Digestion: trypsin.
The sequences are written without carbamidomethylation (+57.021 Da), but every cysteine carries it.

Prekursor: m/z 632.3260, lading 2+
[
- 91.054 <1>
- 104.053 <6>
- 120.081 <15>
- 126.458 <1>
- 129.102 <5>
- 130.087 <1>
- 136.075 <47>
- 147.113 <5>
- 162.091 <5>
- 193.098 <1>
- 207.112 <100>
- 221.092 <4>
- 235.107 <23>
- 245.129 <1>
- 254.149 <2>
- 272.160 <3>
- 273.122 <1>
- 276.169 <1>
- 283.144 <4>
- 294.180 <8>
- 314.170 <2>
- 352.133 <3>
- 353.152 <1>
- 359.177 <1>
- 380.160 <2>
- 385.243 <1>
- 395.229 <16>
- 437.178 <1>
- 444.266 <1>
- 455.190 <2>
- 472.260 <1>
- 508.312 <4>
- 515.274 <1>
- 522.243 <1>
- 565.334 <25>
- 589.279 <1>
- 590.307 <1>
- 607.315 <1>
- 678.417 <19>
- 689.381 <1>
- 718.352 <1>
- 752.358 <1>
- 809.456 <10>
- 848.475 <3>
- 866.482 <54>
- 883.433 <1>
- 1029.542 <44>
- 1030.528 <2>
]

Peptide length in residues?
The peptide is 11 residues long.

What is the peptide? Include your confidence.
{"SFYGMLGLTFK": 0.99}

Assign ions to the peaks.
207.112 -> a2; 866.482 -> y8; 136.075 -> immonium Y; 1029.542 -> y9; 565.334 -> y5; 235.107 -> b2; 678.417 -> y6; 395.229 -> y3; 120.081 -> immonium F; 809.456 -> y7; 294.180 -> y2; 104.053 -> immonium M; 147.113 -> y1; 129.102 -> y1-18; 221.092 -> internal-YG; 508.312 -> y4; 352.133 -> internal-YGM; 272.160 -> internal-GLT; 848.475 -> y8-18; 455.190 -> b4; 380.160 -> b3-18; 254.149 -> internal-GLT-18; 130.087 -> y1-17; 437.178 -> b4-18; 359.177 -> internal-GMLG; 193.098 -> internal-YG-28; 515.274 -> y9^2+; 276.169 -> y2-18; 385.243 -> internal-LGLT; 245.129 -> internal-ML